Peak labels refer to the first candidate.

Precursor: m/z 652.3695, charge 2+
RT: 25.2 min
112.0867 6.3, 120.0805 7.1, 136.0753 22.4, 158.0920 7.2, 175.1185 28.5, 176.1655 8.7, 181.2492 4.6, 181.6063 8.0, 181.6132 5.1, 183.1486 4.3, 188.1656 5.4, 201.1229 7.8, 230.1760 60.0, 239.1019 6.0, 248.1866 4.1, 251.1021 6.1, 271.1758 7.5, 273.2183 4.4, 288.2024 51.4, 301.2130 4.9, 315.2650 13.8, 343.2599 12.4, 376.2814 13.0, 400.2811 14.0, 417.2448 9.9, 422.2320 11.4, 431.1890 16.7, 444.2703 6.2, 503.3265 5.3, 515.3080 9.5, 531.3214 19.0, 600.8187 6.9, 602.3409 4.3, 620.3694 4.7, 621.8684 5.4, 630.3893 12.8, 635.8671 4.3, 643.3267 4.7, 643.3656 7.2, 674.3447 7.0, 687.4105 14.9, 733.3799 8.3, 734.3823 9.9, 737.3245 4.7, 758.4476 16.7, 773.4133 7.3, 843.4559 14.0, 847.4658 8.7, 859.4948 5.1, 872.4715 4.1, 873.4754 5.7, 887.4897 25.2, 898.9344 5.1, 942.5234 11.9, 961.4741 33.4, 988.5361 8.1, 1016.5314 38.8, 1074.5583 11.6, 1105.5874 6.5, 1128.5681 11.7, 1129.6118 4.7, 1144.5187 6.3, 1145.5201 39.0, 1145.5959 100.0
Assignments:
175.1185,y1
288.2024,y2
417.2448,y3
674.3447,y6
773.4133,y7
961.4741,y9
343.2599,b1
400.2811,b2
531.3214,b3
630.3893,b4
687.4105,b5
758.4476,b6
887.4897,b7
1016.5314,b8
1129.6118,b9
158.0920,y1-NH3
271.1758,y2-NH3
315.2650,a1
503.3265,a3
859.4948,a7
988.5361,a8
643.3656,precursor-H2O++
112.0867,imm. R-NH3
Ranking:
1. [TMT6plex]-LGMVGAEELR (0.99)
PTMs: a TMT 6/10/11-plex tag on the N-terminus; Calculated mass: 1302.7169 Da; Error: +5.8 ppm; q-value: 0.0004; From protein: Bifunctional purine biosynthesis protein PurH (purH, Q8X611); Termini: one end was not made by the enzyme

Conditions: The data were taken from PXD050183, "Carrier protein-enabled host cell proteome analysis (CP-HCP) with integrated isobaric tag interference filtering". Taxon: Escherichia coli. Sample details: strain: DH5-alpha; material: cell lysate digest; medium: LB broth. The digest was prepared with trypsin. Run on Orbitrap Fusion, fragmented with HCD.